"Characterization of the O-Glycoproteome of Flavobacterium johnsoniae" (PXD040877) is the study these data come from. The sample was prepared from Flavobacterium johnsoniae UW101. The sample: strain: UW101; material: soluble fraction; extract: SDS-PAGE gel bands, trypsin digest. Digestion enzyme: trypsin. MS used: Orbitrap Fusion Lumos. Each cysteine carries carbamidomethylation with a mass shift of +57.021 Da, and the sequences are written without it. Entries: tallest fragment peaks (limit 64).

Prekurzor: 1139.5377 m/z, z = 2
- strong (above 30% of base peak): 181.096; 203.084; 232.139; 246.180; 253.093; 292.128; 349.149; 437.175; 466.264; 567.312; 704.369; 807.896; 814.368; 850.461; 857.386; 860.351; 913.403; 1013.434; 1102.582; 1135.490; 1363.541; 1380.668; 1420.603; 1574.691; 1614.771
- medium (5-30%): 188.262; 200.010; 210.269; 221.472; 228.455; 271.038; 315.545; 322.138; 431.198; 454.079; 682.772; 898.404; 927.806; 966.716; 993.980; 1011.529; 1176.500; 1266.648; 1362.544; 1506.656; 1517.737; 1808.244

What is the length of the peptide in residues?
It has 20 residues.

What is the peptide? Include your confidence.
- YQGIDSPHDYGEVLHTGYVK - 99%

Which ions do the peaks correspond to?
- y2 +VK, 246.180
- y4 +GY, 466.264
- y5 +T, 567.312
- y6 +H, 704.369
- y10, 1102.582
- y12 +DY, 1380.668
- y13 +H, 1517.737
- y14 +P, 1614.771
- y14(2+), 807.896
- y18(2+), 993.980
- b2 +YQ, 292.128
- b3 +G, 349.149
- b8, 898.404
- b9 +D, 1013.434
- b10 +Y, 1176.500
- b12 +GE, 1362.544
- b14 +VL, 1574.691
- int. HD, 253.093
- int. TGY, 322.138
- int. DSPH, 437.175
- b12 M+1, 1363.541

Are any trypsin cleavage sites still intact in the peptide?
None were missed.

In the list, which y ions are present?
y2, y4, y5, y6, y10, y12, y13, y14 and y18.

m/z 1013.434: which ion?
The ion b9 accounts for m/z 1013.434: the first 9 residues (YQGIDSPHD), charge 1+.